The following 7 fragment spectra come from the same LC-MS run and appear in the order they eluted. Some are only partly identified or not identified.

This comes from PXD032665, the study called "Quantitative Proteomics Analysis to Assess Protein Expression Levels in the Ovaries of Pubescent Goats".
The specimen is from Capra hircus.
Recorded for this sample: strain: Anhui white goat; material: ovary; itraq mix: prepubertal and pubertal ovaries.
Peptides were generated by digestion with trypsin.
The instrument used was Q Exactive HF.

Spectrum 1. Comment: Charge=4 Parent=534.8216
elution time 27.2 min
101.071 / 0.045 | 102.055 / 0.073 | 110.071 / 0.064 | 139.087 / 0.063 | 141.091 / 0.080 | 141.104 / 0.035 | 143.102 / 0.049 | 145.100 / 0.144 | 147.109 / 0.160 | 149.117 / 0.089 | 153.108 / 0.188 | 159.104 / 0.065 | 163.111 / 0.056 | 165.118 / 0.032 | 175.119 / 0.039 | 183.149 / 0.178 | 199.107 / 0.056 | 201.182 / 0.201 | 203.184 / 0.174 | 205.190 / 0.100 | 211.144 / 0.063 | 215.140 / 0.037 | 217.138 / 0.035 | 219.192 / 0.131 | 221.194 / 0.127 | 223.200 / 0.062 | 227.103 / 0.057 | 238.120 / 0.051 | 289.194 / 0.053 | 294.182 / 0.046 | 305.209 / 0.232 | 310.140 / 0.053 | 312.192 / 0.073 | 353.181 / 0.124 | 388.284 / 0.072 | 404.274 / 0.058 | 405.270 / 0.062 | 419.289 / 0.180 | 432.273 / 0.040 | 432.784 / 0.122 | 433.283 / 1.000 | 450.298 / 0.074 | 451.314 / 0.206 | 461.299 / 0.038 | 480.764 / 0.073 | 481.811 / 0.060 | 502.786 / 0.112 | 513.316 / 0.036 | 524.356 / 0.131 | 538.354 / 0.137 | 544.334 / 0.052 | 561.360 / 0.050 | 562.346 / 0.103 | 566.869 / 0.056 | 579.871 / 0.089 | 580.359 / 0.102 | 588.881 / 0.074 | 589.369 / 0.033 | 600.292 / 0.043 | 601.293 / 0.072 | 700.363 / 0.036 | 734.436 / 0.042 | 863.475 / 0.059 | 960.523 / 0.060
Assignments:
| m/z | ion |
|---|---|
| 451.31 | y1 |
| 580.36 | y2 |
| 734.44 | y4 |
| 863.48 | y5 |
| 960.52 | y6 |
| 480.76 | y6²⁺ |
| 433.28 | b2²⁺ |
| 481.81 | b3²⁺ |
| 538.35 | b4²⁺ |
| 588.88 | b5²⁺ |
| 562.35 | y2-H2O |
| 579.87 | b5-H2O²⁺ |
| 405.27 | a1 |
| 310.14 | internal PET[Dehydrated] |
| 312.19 | internal PIT |
| 101.07 | imm Q |
| 102.06 | imm E |
| 305.21 | cleaved tag |
Sequences that fit:
1. [iTRAQ8plex]-QK[iTRAQ8plex]PITPET[Dehydrated]AEK[iTRAQ8plex] (confidence 65%)
2. [iTRAQ8plex]-QK[iTRAQ8plex]PITPETAE[Dehydrated]K[iTRAQ8plex] (confidence 20%)

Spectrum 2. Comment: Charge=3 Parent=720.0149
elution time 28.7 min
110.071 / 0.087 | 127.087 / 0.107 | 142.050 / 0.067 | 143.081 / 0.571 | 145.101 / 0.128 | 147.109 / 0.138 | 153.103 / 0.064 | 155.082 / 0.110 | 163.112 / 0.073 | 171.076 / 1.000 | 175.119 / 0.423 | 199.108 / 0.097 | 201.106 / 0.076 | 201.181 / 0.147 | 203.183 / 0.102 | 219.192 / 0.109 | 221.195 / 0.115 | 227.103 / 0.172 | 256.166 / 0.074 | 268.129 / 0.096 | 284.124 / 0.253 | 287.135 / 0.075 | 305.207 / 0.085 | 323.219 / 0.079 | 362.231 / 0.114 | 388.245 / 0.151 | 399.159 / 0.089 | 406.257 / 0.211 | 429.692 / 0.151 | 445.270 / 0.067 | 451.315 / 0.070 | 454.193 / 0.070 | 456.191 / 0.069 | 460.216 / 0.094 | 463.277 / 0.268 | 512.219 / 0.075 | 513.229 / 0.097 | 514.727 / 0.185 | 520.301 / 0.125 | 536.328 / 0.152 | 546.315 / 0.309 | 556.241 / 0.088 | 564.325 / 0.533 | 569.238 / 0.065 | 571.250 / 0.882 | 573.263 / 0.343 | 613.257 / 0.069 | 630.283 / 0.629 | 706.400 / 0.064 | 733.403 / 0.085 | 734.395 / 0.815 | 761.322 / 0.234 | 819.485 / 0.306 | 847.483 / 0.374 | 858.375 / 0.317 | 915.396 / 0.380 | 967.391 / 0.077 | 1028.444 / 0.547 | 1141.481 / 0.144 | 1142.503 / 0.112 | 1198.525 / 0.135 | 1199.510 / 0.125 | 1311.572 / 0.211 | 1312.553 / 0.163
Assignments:
| m/z | ion |
|---|---|
| 175.12 | y1 |
| 460.22 | y4 |
| 573.26 | y5 |
| 287.14 | y5²⁺ |
| 630.28 | y6 |
| 761.32 | y7 |
| 858.38 | y8 |
| 429.69 | y8²⁺ |
| 915.40 | y9 |
| 1028.44 | y10 |
| 514.73 | y10²⁺ |
| 1141.48 | y11 |
| 571.25 | y11²⁺ |
| 1198.53 | y12 |
| 1311.57 | y13 |
| 406.26 | b1 |
| 463.28 | b2 |
| 564.33 | b3 |
| 734.40 | b5 |
| 847.48 | b6 |
| 556.24 | y5-NH3 |
| 613.26 | y6-NH3 |
| 445.27 | b2-H2O |
| 546.32 | b3-H2O |
| 536.33 | a3 |
| 706.40 | a5 |
| 819.49 | a6 |
| 127.09 | internal GP-CO |
| 143.08 | internal P[Oxidation]G-CO |
| 155.08 | internal GP |
| 171.08 | internal P[Oxidation]G |
| 199.11 | internal P[Oxidation]P[Oxidation]-CO |
| 227.10 | internal P[Oxidation]P[Oxidation] |
| 268.13 | internal P[Oxidation]GP |
| 284.12 | internal P[Oxidation]GP[Oxidation] |
| 454.19 | internal P[Oxidation]GP[Oxidation]P[Oxidation]G |
| 456.19 | internal P[Oxidation]GPMG |
| 512.22 | internal P[Oxidation]P[Oxidation]GPM |
| 569.24 | internal P[Oxidation]P[Oxidation]GPMG |
Sequences that fit:
1. [iTRAQ8plex]-TGTP[Oxidation]GLP[Oxidation]GP[Oxidation]P[Oxidation]GPMGP[Oxidation]P[Oxidation]GDR (confidence 75%)

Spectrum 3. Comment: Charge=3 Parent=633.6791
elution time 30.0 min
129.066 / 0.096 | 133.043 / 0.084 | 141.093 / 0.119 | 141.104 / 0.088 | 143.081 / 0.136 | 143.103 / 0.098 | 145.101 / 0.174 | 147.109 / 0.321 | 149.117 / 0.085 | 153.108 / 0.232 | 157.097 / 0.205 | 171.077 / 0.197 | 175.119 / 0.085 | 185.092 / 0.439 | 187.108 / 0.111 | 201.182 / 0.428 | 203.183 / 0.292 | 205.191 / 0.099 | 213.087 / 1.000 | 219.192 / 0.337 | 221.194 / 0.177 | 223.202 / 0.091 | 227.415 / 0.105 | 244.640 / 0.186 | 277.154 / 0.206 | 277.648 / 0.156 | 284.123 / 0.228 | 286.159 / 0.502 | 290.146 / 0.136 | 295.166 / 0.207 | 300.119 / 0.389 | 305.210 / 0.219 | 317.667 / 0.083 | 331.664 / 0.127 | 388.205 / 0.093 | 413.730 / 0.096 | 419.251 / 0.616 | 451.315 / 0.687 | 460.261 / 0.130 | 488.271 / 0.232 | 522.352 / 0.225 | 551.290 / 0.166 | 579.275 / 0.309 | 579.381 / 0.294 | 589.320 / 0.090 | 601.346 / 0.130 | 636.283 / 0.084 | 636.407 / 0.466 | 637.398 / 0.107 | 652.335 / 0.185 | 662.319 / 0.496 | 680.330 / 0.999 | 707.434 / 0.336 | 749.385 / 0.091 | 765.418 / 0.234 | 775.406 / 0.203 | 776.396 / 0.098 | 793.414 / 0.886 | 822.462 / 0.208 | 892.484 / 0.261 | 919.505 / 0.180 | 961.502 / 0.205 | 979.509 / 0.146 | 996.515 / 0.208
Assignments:
| m/z | ion |
|---|---|
| 451.32 | y1 |
| 522.35 | y2 |
| 579.38 | y3 |
| 636.41 | y4 |
| 707.43 | y5 |
| 822.46 | y6 |
| 919.51 | y7 |
| 460.26 | y7²⁺ |
| 419.25 | b1 |
| 579.28 | b2 |
| 680.33 | b3 |
| 793.41 | b4 |
| 892.48 | b5 |
| 979.51 | b6 |
| 601.35 | y10-NH3²⁺ |
| 662.32 | b3-H2O |
| 775.41 | b4-H2O |
| 776.40 | b4-NH3 |
| 961.50 | b6-H2O |
| 551.29 | a2 |
| 652.34 | a3 |
| 765.42 | a4 |
| 129.07 | internal AG |
| 157.10 | internal SP-CO |
| 185.09 | internal SP |
| 187.11 | internal VS |
| 213.09 | internal PD |
| 284.12 | internal PDA |
| 300.12 | internal SPD |
| 133.04 | imm C(cam) |
| 305.21 | cleaved tag |
Sequences that fit:
1. [iTRAQ8plex]-NC[Carbamidomethyl]TIVSPDAGGAK[iTRAQ8plex] isolated at M+1 (confidence 99%)
Bonds covered: 12 of 12

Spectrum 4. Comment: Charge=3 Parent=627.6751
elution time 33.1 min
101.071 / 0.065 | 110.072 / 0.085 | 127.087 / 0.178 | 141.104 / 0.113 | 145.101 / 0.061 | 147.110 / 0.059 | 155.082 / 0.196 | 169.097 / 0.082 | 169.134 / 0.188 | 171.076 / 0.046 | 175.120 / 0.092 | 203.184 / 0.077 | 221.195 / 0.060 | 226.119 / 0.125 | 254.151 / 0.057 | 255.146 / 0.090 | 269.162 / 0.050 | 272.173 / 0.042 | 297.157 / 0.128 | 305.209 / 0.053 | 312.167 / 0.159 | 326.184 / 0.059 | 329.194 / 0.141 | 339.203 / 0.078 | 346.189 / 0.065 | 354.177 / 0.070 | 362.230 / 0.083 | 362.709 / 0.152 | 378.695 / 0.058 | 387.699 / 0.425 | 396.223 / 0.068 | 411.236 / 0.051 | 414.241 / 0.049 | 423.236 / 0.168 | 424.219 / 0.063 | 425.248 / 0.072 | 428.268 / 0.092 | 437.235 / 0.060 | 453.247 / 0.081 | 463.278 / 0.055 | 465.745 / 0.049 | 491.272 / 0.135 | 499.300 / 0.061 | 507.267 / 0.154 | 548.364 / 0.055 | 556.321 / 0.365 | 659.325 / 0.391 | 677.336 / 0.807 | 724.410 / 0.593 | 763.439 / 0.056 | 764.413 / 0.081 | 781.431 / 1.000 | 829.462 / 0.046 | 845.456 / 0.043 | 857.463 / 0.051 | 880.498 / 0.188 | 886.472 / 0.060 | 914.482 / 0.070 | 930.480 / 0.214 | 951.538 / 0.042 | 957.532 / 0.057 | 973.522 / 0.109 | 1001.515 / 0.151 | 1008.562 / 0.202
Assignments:
| m/z | ion |
|---|---|
| 175.12 | y1 |
| 272.17 | y2 |
| 329.19 | y3 |
| 428.27 | y4 |
| 499.30 | y5 |
| 556.32 | y6 |
| 724.41 | y8 |
| 362.71 | y8²⁺ |
| 781.43 | y9 |
| 880.50 | y10 |
| 951.54 | y11 |
| 1008.56 | y12 |
| 507.27 | y17³⁺ |
| 362.23 | b1 |
| 491.27 | b2 |
| 930.48 | b7 |
| 1001.52 | b8 |
| 255.15 | y2-NH3 |
| 312.17 | y3-NH3 |
| 411.24 | y4-NH3 |
| 764.41 | y9-NH3 |
| 463.28 | a2 |
| 973.52 | a8 |
| 127.09 | internal GP-CO |
| 141.10 | internal PA-CO |
| 155.08 | internal GP |
| 169.10 | internal PA |
| 171.08 | internal P[Oxidation]G |
| 226.12 | internal GPA |
| 254.15 | internal VGP |
| 297.16 | internal PAGA |
| 396.22 | internal PAGAV |
| 453.25 | internal PAGAVG |
Sequences that fit:
1. [iTRAQ8plex]-GEP[Oxidation]GP[Oxidation]VGAVGPAGAVGPR (confidence 70%)

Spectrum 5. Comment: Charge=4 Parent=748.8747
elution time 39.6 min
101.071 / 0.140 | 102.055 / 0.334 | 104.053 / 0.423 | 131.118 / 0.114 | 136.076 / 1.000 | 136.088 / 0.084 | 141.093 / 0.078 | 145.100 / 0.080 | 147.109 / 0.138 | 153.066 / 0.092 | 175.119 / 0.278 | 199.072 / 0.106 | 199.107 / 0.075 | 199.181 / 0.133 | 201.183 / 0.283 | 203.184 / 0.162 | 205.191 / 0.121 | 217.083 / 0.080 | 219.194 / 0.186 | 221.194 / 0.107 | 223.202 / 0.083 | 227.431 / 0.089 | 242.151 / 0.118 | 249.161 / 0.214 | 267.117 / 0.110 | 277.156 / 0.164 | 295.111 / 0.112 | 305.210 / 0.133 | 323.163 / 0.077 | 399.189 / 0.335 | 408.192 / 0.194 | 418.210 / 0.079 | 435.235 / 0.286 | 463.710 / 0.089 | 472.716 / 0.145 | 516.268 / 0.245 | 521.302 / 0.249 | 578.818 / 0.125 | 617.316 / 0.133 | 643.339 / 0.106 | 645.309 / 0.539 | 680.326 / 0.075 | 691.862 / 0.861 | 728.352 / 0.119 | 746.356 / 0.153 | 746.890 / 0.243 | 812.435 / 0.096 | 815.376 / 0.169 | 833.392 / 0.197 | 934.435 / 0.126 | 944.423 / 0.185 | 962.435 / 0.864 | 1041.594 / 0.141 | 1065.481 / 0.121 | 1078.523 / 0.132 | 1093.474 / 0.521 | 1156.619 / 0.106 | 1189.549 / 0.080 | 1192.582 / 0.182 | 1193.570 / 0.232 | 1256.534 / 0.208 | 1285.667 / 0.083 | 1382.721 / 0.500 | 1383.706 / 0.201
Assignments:
| m/z | ion |
|---|---|
| 175.12 | y1 |
| 435.24 | y3 |
| 1041.59 | y6 |
| 521.30 | y6²⁺ |
| 1156.62 | y7 |
| 578.82 | y7²⁺ |
| 1285.67 | y8 |
| 643.34 | y8²⁺ |
| 1382.72 | y9 |
| 691.86 | y9²⁺ |
| 812.44 | y11²⁺ |
| 516.27 | b3 |
| 645.31 | b4 |
| 746.36 | b5 |
| 833.39 | b6 |
| 962.44 | b7 |
| 1093.47 | b8 |
| 1256.53 | b9 |
| 418.21 | y3-NH3 |
| 746.89 | y10-H2O²⁺ |
| 728.35 | b5-H2O |
| 815.38 | b6-H2O |
| 944.42 | b7-H2O |
| 617.32 | a4 |
| 934.44 | a7 |
| 1065.48 | a8 |
| 199.07 | internal SE-H2O |
| 217.08 | internal SE |
| 242.15 | internal IQ |
| 249.16 | internal YL-CO |
| 267.12 | internal MY-CO |
| 277.16 | internal YL |
| 295.11 | internal MY |
| 408.19 | internal MYL |
| 101.07 | imm Q |
| 102.06 | imm E |
| 104.05 | imm M |
| 136.08 | imm Y |
| 305.21 | cleaved tag |
Sequences that fit:
1. [iTRAQ8plex]-N[Ammonia-loss]GGETSEMYLIQPEDSSK[iTRAQ8plex]PYR (confidence 70%)

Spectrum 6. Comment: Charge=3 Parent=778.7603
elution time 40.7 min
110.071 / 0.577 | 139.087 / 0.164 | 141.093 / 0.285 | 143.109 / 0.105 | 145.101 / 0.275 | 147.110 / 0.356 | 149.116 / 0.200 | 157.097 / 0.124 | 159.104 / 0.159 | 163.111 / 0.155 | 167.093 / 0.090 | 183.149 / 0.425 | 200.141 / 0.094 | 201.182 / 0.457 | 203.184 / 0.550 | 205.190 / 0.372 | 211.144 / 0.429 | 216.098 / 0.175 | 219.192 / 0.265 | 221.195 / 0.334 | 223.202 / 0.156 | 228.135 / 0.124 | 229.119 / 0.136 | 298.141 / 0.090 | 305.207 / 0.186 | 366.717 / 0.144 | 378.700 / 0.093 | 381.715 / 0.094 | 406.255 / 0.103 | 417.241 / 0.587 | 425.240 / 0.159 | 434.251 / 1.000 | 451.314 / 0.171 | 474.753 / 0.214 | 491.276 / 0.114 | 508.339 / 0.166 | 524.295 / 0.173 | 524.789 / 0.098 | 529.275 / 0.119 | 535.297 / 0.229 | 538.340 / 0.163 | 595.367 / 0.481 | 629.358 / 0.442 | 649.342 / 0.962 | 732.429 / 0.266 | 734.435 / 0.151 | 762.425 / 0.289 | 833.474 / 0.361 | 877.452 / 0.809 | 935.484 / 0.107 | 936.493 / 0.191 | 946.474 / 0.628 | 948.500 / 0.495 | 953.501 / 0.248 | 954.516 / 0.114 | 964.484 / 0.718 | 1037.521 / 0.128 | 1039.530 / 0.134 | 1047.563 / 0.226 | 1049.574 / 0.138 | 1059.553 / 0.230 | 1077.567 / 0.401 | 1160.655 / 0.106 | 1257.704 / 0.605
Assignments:
| m/z | ion |
|---|---|
| 451.31 | y1 |
| 732.43 | y3 |
| 366.72 | y3²⁺ |
| 833.47 | y4 |
| 417.24 | y4²⁺ |
| 948.50 | y5 |
| 474.75 | y5²⁺ |
| 1047.56 | y6 |
| 1160.66 | y7 |
| 1257.70 | y8 |
| 629.36 | y8²⁺ |
| 434.25 | b1 |
| 535.30 | b2 |
| 649.34 | b3 |
| 762.43 | b4 |
| 877.45 | b5 |
| 964.48 | b6 |
| 1077.57 | b7 |
| 946.47 | b6-H2O |
| 1059.55 | b7-H2O |
| 406.26 | a1 |
| 734.44 | a4 |
| 936.49 | a6 |
| 1049.57 | a7 |
| 183.15 | internal LP-CO |
| 211.14 | internal LP |
| 216.10 | internal TN |
| 228.14 | internal NL |
| 229.12 | internal LD |
| 425.24 | internal PLVD |
| 110.07 | imm H |
Sequences that fit:
1. [iTRAQ8plex]-ETNLDSLPLVDTH[Carbamidomethyl]SK[iTRAQ8plex] (confidence 55%)

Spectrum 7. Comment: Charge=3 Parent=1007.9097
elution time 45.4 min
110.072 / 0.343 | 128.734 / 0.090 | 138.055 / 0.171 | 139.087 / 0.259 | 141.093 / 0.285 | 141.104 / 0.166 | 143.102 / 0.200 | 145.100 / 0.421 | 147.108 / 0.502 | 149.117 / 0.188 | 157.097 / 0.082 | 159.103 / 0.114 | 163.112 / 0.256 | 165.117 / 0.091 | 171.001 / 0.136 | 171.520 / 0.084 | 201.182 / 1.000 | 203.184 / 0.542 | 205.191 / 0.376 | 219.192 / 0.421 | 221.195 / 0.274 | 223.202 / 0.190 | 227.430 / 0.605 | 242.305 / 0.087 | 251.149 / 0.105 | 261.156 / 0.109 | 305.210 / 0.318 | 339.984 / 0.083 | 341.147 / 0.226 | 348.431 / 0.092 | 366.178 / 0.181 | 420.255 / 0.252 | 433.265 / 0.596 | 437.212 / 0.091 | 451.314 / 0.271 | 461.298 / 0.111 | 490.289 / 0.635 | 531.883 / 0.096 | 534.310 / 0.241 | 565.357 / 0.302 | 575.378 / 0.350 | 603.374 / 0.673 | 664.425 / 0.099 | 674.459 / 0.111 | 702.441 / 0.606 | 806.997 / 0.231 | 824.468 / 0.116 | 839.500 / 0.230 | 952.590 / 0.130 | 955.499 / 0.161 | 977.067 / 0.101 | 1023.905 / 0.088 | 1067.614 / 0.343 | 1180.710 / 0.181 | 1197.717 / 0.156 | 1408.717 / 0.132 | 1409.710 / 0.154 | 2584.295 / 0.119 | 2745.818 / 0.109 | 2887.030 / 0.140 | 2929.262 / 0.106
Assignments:
| m/z | ion |
|---|---|
| 451.31 | y1 |
| 565.36 | y2 |
| 664.43 | y3 |
| 824.47 | y4 |
| 955.50 | y5 |
| 1408.72 | y9 |
| 433.27 | b1 |
| 490.29 | b2 |
| 603.37 | b3 |
| 702.44 | b4 |
| 839.50 | b5 |
| 420.26 | b5²⁺ |
| 952.59 | b6 |
| 1067.61 | b7 |
| 534.31 | b7²⁺ |
| 1180.71 | b8 |
| 807.00 | b9²⁺ |
| 977.07 | b12²⁺ |
| 575.38 | a3 |
| 251.15 | internal HL |
| 341.15 | internal PEN |
| 366.18 | internal HLD |
| 110.07 | imm H |
| 305.21 | cleaved tag |
| 1409.71 | y9 isotope |
Sequences that fit:
1. [iTRAQ8plex]-QGIVHLDLK[iTRAQ8plex]PENIMC[Carbamidomethyl]VNK[iTRAQ8plex] isolated at M+1 (confidence 99%)
Bonds covered: 15 of 17
From protein: Myosin light chain kinase, smooth muscle (MYLK, A0A452ET89)
Position in protein: 1550-1567